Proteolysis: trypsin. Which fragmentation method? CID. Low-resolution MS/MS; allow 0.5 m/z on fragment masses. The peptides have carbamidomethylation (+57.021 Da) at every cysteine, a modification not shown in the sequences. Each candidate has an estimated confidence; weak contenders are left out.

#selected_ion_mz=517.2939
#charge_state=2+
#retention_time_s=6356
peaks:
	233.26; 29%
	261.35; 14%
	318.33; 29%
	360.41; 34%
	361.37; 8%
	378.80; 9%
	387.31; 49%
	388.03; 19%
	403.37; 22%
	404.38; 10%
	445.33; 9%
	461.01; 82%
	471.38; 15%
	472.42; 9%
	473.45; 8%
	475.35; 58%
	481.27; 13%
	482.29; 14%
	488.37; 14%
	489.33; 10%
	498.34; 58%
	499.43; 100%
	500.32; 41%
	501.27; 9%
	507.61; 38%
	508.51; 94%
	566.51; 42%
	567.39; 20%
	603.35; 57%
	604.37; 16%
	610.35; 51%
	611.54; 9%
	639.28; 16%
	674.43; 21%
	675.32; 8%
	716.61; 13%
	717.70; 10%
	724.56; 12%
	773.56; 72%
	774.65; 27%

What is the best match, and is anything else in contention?
1. LFGIQDGKR, probability 0.99

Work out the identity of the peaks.
233.26 -> a2 | 261.35 -> b2 | 318.33 -> b3 | 360.41 -> y3 | 361.37 -> y3 M+1 | 387.31 -> y7(2+) | 403.37 -> a4 | 461.01 -> y8(2+) | 475.35 -> y4 | 508.51 -> prec-18(2+) | 603.35 -> y5 | 604.37 -> y5 M+1 | 674.43 -> b6 | 675.32 -> b6 M+1 | 716.61 -> y6 | 773.56 -> y7 | 774.65 -> y7 M+1

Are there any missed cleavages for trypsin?
The chain stayed uncut after K8, which makes 1.

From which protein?
Tenascin-X (TNXB, P22105), residues 1645 to 1653.

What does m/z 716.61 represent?
m/z 716.61, ion y6, the last 6 residues (IQDGKR), charge 1+.